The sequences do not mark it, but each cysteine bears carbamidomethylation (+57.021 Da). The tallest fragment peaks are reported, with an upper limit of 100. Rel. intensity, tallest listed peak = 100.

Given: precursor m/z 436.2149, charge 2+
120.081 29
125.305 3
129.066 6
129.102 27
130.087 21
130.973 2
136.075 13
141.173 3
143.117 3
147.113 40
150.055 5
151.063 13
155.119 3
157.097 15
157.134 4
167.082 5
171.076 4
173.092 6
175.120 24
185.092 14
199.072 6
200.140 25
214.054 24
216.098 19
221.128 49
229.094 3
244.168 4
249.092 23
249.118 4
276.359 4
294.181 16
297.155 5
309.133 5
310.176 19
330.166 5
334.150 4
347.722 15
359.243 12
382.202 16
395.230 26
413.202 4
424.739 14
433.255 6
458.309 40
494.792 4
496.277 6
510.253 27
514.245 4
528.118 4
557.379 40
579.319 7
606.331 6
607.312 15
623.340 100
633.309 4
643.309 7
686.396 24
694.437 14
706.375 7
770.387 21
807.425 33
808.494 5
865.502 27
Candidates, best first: {"TM[Oxidation]IDTFK": 0.99}
PTMs: oxidation on M2; Molecular formula: C38H62N8O13S; Precursor error: -0.5 ppm; Explained intensity: 38%; Backbone bonds with an ion: 6 of 6
Marked peaks:
F immonium: 120.081
y1-H2O: 129.102
y1-NH3: 130.087
y1: 147.113
b2-CH4SO: 185.092
b2: 249.092
y2: 294.181
internal IDT: 330.166
y3: 395.230
b4-CH4SO: 413.202
y4: 510.253
y5: 623.340
y6-CH4SO: 706.375
y6: 770.387

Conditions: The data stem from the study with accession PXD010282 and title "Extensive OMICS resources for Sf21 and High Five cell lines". Organisms in this study: Spodoptera frugiperda and Trichoplusia ni. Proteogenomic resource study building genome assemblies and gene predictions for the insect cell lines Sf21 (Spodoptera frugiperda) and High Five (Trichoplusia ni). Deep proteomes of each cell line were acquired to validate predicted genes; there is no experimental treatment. The digestion used trypsin. Multiply charged fragments may be listed at their singly charged m/z, since the data were charge-deconvoluted.